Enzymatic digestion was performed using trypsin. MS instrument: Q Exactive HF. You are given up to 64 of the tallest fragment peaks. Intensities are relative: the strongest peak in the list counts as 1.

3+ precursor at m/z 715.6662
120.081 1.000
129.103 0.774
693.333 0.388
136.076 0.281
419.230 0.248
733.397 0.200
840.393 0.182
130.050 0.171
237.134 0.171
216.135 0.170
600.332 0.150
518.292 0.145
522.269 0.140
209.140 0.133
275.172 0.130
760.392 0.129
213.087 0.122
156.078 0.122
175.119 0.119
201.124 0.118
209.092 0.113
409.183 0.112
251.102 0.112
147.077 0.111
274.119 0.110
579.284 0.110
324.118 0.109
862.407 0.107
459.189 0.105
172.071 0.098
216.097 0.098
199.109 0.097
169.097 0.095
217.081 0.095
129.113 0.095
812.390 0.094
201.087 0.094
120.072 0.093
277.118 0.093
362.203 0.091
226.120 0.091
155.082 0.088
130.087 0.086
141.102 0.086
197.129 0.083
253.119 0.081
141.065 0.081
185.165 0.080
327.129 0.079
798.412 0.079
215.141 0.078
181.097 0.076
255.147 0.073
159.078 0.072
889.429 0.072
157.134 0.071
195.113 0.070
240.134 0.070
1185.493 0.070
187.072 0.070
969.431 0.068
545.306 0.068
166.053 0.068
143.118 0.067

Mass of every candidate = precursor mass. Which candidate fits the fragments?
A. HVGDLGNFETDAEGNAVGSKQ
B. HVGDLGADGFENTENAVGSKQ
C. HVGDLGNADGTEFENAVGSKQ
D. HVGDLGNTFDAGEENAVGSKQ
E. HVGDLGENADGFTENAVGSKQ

Option A: HVGDLGNFETDAEGNAVGSKQ.

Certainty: 0.99
Peak annotations: imm(F) (120.081), y1-NH3 (130.050), y1 (147.077), a2 (209.140), b2 (237.134), y2 (275.172), y3 (362.203), b4 (409.183), y4 (419.230), y5 (518.292), b5 (522.269), b6 (579.284), b7 (693.333), y8 (760.392), b8 (840.393), y9 (889.429), b9 (969.431)